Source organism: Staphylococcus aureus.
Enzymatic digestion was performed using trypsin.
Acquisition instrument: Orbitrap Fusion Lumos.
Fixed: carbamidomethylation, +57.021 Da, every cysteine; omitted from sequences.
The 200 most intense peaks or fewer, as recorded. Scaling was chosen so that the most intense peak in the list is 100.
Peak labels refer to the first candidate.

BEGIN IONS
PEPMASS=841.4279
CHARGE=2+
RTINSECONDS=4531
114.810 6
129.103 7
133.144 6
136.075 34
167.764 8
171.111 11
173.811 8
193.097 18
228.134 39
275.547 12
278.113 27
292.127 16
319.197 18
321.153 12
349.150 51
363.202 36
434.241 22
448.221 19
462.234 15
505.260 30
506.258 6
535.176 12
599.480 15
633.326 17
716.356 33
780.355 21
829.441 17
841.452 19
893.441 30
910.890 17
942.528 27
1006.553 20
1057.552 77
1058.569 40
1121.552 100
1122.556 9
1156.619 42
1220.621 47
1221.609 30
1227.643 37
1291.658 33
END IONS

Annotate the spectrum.
| m/z | ion |
|---|---|
| 129.103 | y(1)-H2O |
| 136.075 | immonium Y |
| 171.111 | b(2) |
| 228.134 | b(3) |
| 278.113 | internal-GGY |
| 292.127 | internal-GYA |
| 319.197 | y(3) |
| 349.150 | internal-GGYA |
| 434.241 | a(5) |
| 462.234 | b(5) |
| 505.260 | y(5) |
| 506.258 | y(5) isotope |
| 633.326 | y(6) |
| 716.356 | y(7)-CH4SO |
| 780.355 | y(7) |
| 829.441 | y(8)-CH4SO |
| 893.441 | y(8) |
| 942.528 | y(9)-CH4SO |
| 1057.552 | y(10)-CH4SO |
| 1121.552 | y(10) |
| 1122.556 | y(10) isotope |
| 1156.619 | y(11)-CH4SO |
| 1220.621 | y(11) |
| 1291.658 | y(12) |

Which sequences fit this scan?
LGGYAVDLLM(ox)QGETAK (prob. 0.99)